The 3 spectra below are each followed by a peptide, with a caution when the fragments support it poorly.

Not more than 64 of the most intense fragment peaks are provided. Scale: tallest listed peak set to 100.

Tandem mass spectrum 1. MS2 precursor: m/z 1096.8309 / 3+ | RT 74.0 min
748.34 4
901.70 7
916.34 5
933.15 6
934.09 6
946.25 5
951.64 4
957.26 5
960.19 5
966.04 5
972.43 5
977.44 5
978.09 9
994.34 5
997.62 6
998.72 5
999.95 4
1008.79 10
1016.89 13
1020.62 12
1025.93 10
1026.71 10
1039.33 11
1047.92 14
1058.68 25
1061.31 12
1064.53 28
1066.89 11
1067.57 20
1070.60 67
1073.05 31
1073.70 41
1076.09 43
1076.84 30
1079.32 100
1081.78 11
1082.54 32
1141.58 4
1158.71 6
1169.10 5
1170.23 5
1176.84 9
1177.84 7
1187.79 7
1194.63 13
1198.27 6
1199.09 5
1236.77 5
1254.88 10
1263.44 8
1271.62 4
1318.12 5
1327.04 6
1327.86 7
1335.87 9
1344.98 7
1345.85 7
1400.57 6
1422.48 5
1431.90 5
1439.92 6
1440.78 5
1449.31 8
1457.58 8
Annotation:
748.34  y7
1020.62  y10
1039.33  b17-H2O++
1047.92  b17++
1058.68  y28+++
1082.54  b18-H2O++
1194.63  y12
1254.88  y23-H2O++
1335.87  b23++ or b11
1449.31  b25++
Proposed peptide: DIENQYETQITQIEHEVSSSGQEVQSSAK and an aluminium ion in place of three protons (+23.958 Da), position not fixed by the fragments
Probability correct: 40%
Observed mass: 3287.471 Da

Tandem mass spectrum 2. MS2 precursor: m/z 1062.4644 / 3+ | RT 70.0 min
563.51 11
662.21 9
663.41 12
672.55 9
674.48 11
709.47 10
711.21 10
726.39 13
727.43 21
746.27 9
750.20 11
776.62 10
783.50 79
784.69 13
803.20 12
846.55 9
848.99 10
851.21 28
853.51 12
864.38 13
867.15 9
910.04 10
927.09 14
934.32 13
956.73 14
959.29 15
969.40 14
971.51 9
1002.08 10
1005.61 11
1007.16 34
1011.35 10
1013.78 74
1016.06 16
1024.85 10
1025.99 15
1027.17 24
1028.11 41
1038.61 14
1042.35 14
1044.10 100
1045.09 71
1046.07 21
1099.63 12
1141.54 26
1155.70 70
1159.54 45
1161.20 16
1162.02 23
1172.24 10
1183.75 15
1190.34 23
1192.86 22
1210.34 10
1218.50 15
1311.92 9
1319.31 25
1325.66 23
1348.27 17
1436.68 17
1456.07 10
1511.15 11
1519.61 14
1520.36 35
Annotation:
563.51  y5
663.41  b6 or y12++
726.39  y6
727.43  y13++
746.27  b15++
750.20  b7
783.50  y7
784.69  y7 iso1
864.38  b9
867.15  b17++
934.32  y17++
969.40  y8
1007.16  b20-H2O++
1013.78  y18++
1016.06  b20++
1038.61  y9-H2O
1042.35  b11-H2O
1141.54  b12-H2O
1155.70  y10
1159.54  b12
1162.02  y21++
1190.34  y22++
1218.50  y23++
1325.66  y12
1348.27  y26++
1436.68  y13-NH3
1456.07  b28++
1520.36  b29++
Proposed peptide: DSC[Carbamidomethyl]QGDSGGPVVC[Carbamidomethyl]N[Deamidated]GQLQGIVSWGYGC[Carbamidomethyl]AQK
Probability correct: 80%
Not ruled out: DSC[Carbamidomethyl]QGDSGGPVVC[Carbamidomethyl]NGQ[Deamidated]LQGIVSWGYGC[Carbamidomethyl]AQK 5%
Observed mass: 3184.371 Da

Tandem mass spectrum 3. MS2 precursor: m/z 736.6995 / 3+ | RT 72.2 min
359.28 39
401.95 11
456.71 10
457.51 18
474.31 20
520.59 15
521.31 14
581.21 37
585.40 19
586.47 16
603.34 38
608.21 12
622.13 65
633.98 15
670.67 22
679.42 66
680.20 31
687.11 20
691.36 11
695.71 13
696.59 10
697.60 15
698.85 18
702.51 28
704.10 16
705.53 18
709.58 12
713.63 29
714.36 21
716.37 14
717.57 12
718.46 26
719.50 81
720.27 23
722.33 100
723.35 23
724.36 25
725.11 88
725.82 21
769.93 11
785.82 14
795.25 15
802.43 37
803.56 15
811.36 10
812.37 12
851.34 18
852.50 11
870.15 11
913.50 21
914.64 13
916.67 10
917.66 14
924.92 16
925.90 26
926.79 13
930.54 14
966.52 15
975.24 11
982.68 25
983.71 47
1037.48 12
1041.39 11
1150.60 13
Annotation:
359.28  y3
401.95  y7++
474.31  y4
585.40  b5
603.34  y5
622.13  y11++
679.42  y12++
704.10  b12++
714.36  y6-NH3
802.43  y7
812.37  y14++
851.34  b7
852.50  b7 iso1
870.15  y15++
913.50  y8-NH3
914.64  y8-NH3 iso1
930.54  y8
966.52  b8
983.71  y17++
1037.48  b9
1150.60  b10
Proposed peptide: NKLNDLEDALQQAKEDLAR plus an aluminium ion in place of three protons (+23.958 Da), site not determined
Probability correct: 90%
Observed mass: 2207.077 Da

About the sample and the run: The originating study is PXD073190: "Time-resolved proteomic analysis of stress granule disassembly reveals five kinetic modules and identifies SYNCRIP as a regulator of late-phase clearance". Species: Homo sapiens. Digested with trypsin. The fragmentation method was CID, and the measurements were made on LTQ Orbitrap. Fragment tolerance: 0.5 m/z.